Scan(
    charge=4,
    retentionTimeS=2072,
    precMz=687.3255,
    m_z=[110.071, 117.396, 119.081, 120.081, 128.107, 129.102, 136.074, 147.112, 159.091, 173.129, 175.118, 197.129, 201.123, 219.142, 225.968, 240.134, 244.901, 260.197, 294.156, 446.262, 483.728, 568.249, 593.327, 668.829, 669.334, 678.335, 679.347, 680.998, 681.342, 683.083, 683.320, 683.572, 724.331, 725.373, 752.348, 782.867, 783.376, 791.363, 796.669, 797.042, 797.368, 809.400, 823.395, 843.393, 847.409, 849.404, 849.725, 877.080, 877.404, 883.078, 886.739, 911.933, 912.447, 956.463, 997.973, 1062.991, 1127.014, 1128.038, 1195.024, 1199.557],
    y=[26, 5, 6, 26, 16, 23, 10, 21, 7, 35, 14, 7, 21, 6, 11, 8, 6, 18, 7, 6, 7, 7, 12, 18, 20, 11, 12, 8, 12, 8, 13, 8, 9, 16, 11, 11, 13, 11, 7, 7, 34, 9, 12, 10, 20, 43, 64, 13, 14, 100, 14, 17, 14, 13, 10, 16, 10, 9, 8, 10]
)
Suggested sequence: VTGVHEEATEEDIHDKFSEFGEIK
Conf.: 99%
Modifications: none | Molecular formula: C120H180N30O44 | Calculated mass: 2745.2770 Da | Intensity explained: 58% | Cleavages seen: 16 of 23 | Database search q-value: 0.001 | Neutral mass: 2745.273 Da | Cleavage: one end was not made by the enzyme | Order not shown by the fragments: G3-V4, E11-D12, H14-K16, S18-E19, G21-E22
Peak labels:
883.078	y23 3+
849.404	y22 3+
173.129	a2
797.368	y20 3+
120.081	F immonium
110.071	H immonium
129.102	y1-H2O
147.112	y1
201.123	b2
669.334	y11 2+ isotope
847.409	y14 2+
668.829	y11 2+
260.197	y2
911.933	y15 2+
725.373	y12 2+
956.463	y8
823.395	b8
593.327	y5
752.348	b7
1127.014	y19 2+
997.973	y17 2+
809.400	y7
683.083	precursor-NH3 4+
240.134	b3-H2O
294.156	int. GVH
446.262	y4

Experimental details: Source organism: Scophthalmus maximus. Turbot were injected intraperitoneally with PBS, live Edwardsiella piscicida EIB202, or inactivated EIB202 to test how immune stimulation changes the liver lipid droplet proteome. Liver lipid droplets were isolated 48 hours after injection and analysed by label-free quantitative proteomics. The sample: material: liver lipid droplets; time: 48 hours post-injection; treatment: PBS injection (control). Protein cleavage by trypsin. Spectra were acquired by HCD fragmentation; the instrument was Q Exactive HF.